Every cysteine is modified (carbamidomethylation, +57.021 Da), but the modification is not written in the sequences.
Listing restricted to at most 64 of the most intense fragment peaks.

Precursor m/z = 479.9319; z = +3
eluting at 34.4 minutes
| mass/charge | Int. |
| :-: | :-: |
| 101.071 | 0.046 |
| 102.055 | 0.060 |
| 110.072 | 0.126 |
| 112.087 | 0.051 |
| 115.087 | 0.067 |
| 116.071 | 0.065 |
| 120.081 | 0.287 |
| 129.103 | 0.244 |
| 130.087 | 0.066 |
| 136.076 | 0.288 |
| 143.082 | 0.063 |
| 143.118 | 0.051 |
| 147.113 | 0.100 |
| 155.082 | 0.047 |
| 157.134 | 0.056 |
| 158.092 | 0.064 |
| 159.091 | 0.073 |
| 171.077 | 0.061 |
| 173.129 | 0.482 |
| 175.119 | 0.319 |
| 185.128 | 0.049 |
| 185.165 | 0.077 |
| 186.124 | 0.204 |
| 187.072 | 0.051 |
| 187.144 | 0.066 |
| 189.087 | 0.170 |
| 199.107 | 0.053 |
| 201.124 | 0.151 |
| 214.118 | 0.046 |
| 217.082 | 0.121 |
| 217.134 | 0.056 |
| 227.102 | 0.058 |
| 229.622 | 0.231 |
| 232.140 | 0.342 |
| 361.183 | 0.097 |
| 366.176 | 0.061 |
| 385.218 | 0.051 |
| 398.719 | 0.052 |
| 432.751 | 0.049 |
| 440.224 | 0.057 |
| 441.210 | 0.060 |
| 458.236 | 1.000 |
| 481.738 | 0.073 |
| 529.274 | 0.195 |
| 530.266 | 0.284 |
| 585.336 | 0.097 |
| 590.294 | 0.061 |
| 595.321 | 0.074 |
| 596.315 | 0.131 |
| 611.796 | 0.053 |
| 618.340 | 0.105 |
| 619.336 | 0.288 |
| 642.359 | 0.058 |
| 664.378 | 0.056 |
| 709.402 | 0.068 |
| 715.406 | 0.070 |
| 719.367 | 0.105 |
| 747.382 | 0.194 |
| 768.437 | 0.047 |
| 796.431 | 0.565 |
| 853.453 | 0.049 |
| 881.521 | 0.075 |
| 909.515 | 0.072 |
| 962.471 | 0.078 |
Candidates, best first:
- SIIRDPNLAPEGR 0.99
PTMs: none | Calculated mass: 1436.7736 Da | Precursor mass error: +0.2 ppm | Share of listed intensity explained: 57% | Bond coverage: 8 of 12 | Observed mass: 1436.774 Da | Termini: one end was not made by the enzyme
Ions assigned: 102.055: imm. E | 112.087: imm. R-NH3 | 157.134: internal LA-CO | 158.092: y1-NH3+ | 173.129: a2+ | 175.119: y1+ | 185.128: internal LA | 187.072: internal EG | 199.107: internal PE-CO | 201.124: b2+ | 227.102: internal PE | 229.622: y4++ | 232.140: y2+ | 361.183: y3+ | 385.218: internal IRD | 398.719: b7++ | 440.224: y4-H2O+ | 441.210: y4-NH3+ | 458.236: y4+ | 529.274: y5+ | 585.336: b5+ | 595.321: b11-NH3++ | 619.336: y11++ | 642.359: y6+ | 664.378: b6-H2O+ | 768.437: a7+ | 796.431: b7+ | 853.453: y8+ | 881.521: a8+ | 909.515: b8+

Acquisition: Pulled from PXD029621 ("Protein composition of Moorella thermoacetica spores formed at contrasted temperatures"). Taxonomy: Moorella thermoacetica ATCC 39073. The sample: strain: ATCC 39073; material: spores; treatment: sporulation at 55 °C; medium: meat liver agar; extract: total spore protein extract. The enzyme used for digestion was trypsin. The mass spectrometer used was Exactive Plus, with HCD as the fragmentation method.